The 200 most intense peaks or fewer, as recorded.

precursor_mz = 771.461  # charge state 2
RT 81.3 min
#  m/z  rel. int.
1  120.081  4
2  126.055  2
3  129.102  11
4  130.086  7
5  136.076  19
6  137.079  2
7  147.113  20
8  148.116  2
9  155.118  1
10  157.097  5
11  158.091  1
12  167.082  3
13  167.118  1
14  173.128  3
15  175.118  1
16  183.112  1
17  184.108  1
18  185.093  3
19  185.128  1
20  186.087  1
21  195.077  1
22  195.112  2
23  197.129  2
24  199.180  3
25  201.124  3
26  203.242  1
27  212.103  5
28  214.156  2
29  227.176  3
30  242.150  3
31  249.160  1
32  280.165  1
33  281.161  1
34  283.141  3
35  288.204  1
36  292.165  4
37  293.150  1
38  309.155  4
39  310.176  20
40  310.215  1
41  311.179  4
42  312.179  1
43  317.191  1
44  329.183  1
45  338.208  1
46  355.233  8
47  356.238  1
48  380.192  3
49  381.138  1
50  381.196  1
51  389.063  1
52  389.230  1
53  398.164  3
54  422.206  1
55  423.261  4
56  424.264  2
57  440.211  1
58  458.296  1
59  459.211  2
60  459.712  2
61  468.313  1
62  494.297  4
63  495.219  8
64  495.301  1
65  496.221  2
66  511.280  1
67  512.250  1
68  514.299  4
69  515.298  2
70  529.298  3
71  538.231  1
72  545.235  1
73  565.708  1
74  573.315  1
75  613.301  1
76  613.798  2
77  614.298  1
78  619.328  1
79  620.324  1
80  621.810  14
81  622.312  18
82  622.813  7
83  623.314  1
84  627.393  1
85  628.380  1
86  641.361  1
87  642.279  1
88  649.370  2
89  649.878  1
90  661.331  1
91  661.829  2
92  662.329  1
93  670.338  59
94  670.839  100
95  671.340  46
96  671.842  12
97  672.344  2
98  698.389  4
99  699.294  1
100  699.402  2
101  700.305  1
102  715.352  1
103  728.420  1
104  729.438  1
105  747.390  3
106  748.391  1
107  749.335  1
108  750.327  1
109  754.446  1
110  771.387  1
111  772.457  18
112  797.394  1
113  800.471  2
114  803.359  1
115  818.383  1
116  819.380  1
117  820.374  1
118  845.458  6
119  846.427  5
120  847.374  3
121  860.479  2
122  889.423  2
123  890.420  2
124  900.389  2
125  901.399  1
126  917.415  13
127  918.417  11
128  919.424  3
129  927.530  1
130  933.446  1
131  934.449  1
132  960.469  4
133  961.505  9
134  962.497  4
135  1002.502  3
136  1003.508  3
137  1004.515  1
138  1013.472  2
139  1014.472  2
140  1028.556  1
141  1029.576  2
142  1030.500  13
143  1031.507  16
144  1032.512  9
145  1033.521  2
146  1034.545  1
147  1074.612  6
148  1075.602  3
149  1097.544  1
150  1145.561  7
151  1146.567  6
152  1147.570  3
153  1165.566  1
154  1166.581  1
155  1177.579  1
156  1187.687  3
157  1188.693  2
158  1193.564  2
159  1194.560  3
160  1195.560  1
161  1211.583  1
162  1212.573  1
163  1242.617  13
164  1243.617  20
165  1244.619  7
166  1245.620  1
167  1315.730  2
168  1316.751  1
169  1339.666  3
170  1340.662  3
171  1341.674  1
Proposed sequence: LLQIITIQTEIEK (90%)
Modified residues: none
Elemental formula: C70H124N16O22
Monoisotopic mass: 1540.9076 Da
Bonds covered: 8 of 12
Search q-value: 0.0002
Protein's organism: Dicentrarchus labrax
Precursor neutral mass: 1540.907 Da
Ions assigned: 147.113: y1, 619.328: y5, 747.390: y6, 860.479: y7, 961.505: y8, 1074.612: y9, 1187.687: y10, 1315.730: y11, 227.176: b2, 355.233: b3, 468.313: b4, 129.102: y1-H2O, 130.086: y1-NH3, 529.298: y9-NH3++, 649.370: y11-H2O++, 338.208: b3-NH3, 199.180: a2, 148.116: y1 isotope, 356.238: b3 isotope, 649.878: y11-H2O++ isotope, 748.391: y6 isotope, 1188.693: y10 isotope
Likely also present: LSPPNADFGFALYK (2+, m/z 770.40): 201.124: b2, 310.176: y2, 423.261: y3, 494.297: y4, 641.361: y5, 698.389: y6, 845.458: y7, 1145.561: y10, 1242.617: y11, 1339.666: y12

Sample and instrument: Biological source: Dicentrarchus labrax. Protein digestion was performed with trypsin. Data acquired on Orbitrap Exploris 480.